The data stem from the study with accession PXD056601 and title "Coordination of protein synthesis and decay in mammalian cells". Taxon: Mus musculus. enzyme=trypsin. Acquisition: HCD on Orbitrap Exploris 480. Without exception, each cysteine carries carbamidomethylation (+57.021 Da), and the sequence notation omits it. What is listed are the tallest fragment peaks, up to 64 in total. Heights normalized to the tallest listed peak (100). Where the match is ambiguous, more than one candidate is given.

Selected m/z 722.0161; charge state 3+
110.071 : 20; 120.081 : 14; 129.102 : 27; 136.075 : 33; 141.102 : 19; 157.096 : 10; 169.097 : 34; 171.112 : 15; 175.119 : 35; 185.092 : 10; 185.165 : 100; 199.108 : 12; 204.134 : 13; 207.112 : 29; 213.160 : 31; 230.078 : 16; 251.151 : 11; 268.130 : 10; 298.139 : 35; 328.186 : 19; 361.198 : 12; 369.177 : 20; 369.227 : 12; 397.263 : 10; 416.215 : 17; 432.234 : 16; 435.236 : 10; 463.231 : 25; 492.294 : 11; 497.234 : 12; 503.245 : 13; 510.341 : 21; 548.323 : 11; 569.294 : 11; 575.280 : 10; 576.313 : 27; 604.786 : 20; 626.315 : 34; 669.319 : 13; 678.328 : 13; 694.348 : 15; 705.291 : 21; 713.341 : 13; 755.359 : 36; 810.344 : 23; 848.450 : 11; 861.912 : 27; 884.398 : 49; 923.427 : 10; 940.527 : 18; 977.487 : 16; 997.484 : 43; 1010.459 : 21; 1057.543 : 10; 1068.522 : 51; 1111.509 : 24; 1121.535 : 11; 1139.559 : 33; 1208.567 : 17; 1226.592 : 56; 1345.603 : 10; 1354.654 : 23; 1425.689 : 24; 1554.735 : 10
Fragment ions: 175.119 [y1]; 361.198 [y2]; 432.234 [y3]; 569.294 [y4]; 626.315 [y5]; 755.359 [y6]; 884.398 [y7]; 997.484 [y8]; 1068.522 [y9]; 1139.559 [y10]; 1226.592 [y11]; 1354.654 [y12]; 1425.689 [y13]; 713.341 [y13^2]; 1554.735 [y14]; 861.912 [y16^2]; 213.160 [b2]; 328.186 [b3]; 369.177 [y6-H2O^2]; 669.319 [y12-NH3^2]; 185.165 [a2]; 141.102 [PA-CO internal]; 169.097 [PA internal]; 230.078 [DN internal]; 298.139 [PAE internal]; 497.234 [PAEAQ internal]; 110.071 [immonium H]
ID: VIDNPAEAQSAALEEGHAWR (0.99)
Theoretical neutral mass: 2163.0345 Da
Intensity explained: 57%
Protein's organism: Mus musculus
Order not fixed by the main ion series: V1-I2, P5-A6